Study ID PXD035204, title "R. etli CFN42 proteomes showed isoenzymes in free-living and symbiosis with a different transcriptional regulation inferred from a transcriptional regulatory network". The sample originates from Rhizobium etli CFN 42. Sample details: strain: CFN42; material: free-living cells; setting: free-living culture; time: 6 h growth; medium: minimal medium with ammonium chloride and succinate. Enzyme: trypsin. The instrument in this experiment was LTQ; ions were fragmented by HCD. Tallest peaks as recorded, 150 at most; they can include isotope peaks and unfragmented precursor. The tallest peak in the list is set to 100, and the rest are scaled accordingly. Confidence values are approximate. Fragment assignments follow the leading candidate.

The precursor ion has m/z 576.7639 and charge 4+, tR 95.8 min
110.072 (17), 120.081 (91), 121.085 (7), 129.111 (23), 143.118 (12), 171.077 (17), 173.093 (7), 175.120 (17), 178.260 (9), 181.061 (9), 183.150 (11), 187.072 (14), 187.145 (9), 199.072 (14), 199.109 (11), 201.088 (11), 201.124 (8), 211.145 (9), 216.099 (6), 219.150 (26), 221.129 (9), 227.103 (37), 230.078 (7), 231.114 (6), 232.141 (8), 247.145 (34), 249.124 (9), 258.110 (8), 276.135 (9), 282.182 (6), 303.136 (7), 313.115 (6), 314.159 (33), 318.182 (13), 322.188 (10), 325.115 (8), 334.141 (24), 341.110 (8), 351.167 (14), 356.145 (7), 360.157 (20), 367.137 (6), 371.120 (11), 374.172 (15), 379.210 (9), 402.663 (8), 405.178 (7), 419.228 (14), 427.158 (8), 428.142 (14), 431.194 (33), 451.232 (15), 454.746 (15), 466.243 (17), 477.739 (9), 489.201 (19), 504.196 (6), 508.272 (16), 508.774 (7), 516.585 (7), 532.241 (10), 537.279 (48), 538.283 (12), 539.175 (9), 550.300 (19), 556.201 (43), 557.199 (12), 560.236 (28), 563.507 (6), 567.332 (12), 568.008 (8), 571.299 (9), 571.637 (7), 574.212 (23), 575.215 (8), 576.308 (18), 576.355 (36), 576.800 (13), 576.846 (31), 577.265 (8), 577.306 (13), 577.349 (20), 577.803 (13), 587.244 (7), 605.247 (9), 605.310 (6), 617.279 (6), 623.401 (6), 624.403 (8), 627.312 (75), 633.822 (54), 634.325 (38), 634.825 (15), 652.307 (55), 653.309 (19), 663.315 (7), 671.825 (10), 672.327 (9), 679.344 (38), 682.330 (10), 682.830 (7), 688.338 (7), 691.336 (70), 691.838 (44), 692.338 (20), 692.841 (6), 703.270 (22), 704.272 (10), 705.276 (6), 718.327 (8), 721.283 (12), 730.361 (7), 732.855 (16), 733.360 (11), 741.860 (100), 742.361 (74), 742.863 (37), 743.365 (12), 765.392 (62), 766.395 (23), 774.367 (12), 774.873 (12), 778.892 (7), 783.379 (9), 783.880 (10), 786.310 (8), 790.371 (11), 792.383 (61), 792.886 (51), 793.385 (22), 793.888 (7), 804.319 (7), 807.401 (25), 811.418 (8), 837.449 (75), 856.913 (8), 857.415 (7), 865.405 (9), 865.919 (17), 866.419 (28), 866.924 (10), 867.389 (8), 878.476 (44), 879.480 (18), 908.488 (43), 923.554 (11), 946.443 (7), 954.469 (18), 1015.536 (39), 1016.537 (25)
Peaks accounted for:
y1 +R: 175.120
y2 +G: 232.141
y3 +F: 379.210
y4 +S: 466.243
y5 +A: 537.279
y6 +D: 652.307
y7 +I: 765.392
y8 +I: 878.476
y9 +H: 1015.536
y9 2+: 508.272
y11 2+ +GH: 605.310
y12 2+ +G: 633.822
y13 2+ +D: 691.336
y14 2+ +T: 741.860
y15 2+ +T: 792.383
y16 2+ +F: 865.919
b2 +QS: 216.099
b6: 574.212
b7 +F: 721.283
y13-H2O 2+: 682.330
y14-H2O 2+: 732.855
y15-H2O 2+: 783.379
y16-H2O 2+: 856.913
b2-NH3: 199.072
b4-NH3: 371.120
b5-H2O: 427.158
b5-NH3: 428.142
b6-H2O: 556.201
b7-H2O: 703.270
b8-H2O: 804.319
int GE: 187.072
int FT-CO: 221.129
int GDG: 230.078
int FT-H2O: 231.114
int FT: 249.124
int GEF: 334.141
int DGGH: 367.137
H immonium: 110.072
F immonium: 120.081
F immonium M+1: 121.085
y9 2+ M+1: 508.774
y5 M+1: 538.283
b6 M+1: 575.215
y12 2+ M+1: 634.325
y12 2+ M+2: 634.825
y6 M+1: 653.309
y13-H2O 2+ M+1: 682.830
y13 2+ M+1: 691.838
y13 2+ M+2: 692.338
y13 2+ M+3: 692.841
b7-H2O M+1: 704.272
b7-H2O M+2: 705.276
y14-H2O 2+ M+1: 733.360
y14 2+ M+1: 742.361
y14 2+ M+2: 742.863
y14 2+ M+3: 743.365
y7 M+1: 766.395
y15-H2O 2+ M+1: 783.880
y15 2+ M+1: 792.886
y15 2+ M+2: 793.385
y15 2+ M+3: 793.888
y16-H2O 2+ M+1: 857.415
y16 2+ M+1: 866.419
y16 2+ M+2: 866.924
y8 M+1: 879.480
y9 M+1: 1016.537
Call: QSGDGEFTTDGGHHIIDASFGR
ID confidence: 0.99
Chemical formula: C97H142N30O36 | Calculated monoisotopic mass: 2303.0203 Da | Matched intensity: 55% | Bonds covered: 16 of 21 | Source protein: Ribose-5-phosphate isomerase A (rpiA, Q2K7M6) | Measured neutral mass: 2303.026 Da | Order not fixed by the main ion series: Q1-S2, G3-E6, G12-H13